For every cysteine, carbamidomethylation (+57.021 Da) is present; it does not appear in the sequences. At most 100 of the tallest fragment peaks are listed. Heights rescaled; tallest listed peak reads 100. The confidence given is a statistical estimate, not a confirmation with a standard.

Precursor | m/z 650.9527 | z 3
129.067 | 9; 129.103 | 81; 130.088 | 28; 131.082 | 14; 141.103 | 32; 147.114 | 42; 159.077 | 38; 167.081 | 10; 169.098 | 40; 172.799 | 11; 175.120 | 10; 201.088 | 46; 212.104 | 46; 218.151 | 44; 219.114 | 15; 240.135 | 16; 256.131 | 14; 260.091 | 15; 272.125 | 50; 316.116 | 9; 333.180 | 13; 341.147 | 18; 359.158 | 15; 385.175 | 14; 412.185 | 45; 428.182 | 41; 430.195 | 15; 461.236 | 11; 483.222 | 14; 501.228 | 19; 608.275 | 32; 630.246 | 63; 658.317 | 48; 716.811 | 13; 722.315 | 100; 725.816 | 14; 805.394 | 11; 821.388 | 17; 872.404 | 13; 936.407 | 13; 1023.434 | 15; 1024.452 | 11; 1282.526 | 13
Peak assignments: {"129.103": "y1-H2O", "130.088": "y1-NH3", "131.082": "a2", "141.103": "int AP-CO", "147.114": "y1", "159.077": "b2", "169.098": "int AP", "201.088": "int AE", "212.104": "b3-H2O", "218.151": "y2", "240.135": "int AAP", "256.131": "int PAS", "260.091": "int SGD", "272.125": "int AEA", "333.180": "y3", "341.147": "b4-H2O", "359.158": "b4", "412.185": "b5-H2O", "428.182": "int PASGD", "430.195": "b5", "461.236": "y4", "483.222": "b6-H2O", "501.228": "b6", "608.275": "y5", "658.317": "y6-CH4SO", "716.811": "y14-H2O++", "722.315": "y6", "725.816": "y14++", "821.388": "y7", "936.407": "y8", "1023.434": "y9", "1282.526": "y12"}
Sequence: ASAEAAPASGDSDVNM(ox)QDAK (0.99)
Modifications: oxidation on M16 | Chemical formula: C76H123N23O35S | Calculated monoisotopic mass: 1949.8273 Da | Cleavages seen: 14 of 19 | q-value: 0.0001

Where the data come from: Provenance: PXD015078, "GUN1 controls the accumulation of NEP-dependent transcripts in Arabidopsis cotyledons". The sample derives from Arabidopsis thaliana. Sample details: strain: Col-0; genotype: wild type; material: seedlings (cotyledons); treatment: lincomycin; time: 6 days after sowing; extract: soluble protein fraction. Digestion enzyme: trypsin. Spectra were acquired on Q Exactive.